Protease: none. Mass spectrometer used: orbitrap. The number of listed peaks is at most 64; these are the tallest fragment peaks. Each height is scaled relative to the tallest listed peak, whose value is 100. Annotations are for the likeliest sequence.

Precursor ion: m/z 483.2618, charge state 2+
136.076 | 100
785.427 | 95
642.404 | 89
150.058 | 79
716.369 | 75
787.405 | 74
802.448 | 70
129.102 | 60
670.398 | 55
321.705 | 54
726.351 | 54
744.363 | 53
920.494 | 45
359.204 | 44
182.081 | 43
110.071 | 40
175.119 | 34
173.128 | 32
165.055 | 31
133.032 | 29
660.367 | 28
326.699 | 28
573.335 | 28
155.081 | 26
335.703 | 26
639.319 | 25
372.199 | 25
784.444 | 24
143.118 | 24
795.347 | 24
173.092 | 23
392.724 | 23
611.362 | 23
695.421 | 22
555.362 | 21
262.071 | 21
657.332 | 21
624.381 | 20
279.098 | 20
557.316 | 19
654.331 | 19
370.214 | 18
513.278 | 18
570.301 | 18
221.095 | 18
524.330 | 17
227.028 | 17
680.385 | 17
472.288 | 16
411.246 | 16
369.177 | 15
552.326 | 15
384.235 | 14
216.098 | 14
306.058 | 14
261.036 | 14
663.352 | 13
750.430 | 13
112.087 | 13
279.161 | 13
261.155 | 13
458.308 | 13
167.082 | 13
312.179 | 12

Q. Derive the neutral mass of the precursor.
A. 964.509 Da; that is (m/z − 1.00728) times 2.

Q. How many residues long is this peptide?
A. Residue count: 8.

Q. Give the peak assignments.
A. 112.09 imm(R-NH3) | 136.08 imm(Y) | 182.08 y1+ | 216.10 b2+ | 279.10 y2-NH3+ | 279.16 b5++ | 326.70 b6-H2O++ | 335.70 b6++ | 372.20 b3+ | 392.72 b7++ | 557.32 b5+ | 642.40 a6+ | 670.40 b6+ | 750.43 y6+ | 784.44 b7+

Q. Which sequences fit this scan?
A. SQRKGLNY, 99%
Likely also present: RLNEGSSAM, 2+, precursor 482.73. Ions: 150.06 y1+ | 221.10 y2+ | 384.24 b3+ | 513.28 b4+ | 570.30 b5+ | 657.33 b6+ | 744.36 b7+